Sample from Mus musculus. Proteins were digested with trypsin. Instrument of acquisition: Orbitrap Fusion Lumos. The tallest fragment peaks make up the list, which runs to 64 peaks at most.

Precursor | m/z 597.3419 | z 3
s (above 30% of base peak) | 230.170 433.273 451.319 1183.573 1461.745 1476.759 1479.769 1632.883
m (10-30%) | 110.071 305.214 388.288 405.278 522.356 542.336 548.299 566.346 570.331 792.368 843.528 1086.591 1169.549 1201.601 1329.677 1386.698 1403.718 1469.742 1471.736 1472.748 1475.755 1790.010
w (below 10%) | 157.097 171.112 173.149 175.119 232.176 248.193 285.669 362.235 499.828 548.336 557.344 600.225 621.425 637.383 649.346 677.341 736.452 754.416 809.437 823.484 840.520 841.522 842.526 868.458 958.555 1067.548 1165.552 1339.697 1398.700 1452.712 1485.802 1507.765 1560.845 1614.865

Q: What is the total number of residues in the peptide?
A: Peptide length = 7 residues.

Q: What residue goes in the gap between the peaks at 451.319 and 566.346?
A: The residue mass of aspartate (D) is 115.027, which matches the gap of 115.027.

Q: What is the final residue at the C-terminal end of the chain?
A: K, lysine.

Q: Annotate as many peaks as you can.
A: 305.21 = whole tag; 405.28 = a1; 433.27 = b1; 451.32 = y1; 499.83 = y3++; 548.30 = b2; 548.34 = y2-H2O; 557.34 = y4++; 566.35 = y2; 649.35 = a3; 677.34 = b3; 792.37 = b4; 1339.70 = b6; 1790.01 = precursor

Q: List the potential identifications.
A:
  (tmtpro)-QDEDK(tmtpro)DK(tmtpro), 99%
Likely co-fragmented peptide: (tmtpro)-GAHPSGGADDVAK(tmtpro), 3+, precursor 597.33. Ions: 522.36 = y2; 570.33 = b3; 621.43 = y3; 736.45 = y4; 754.42 = b5; 868.46 = b7; 1169.55 = b10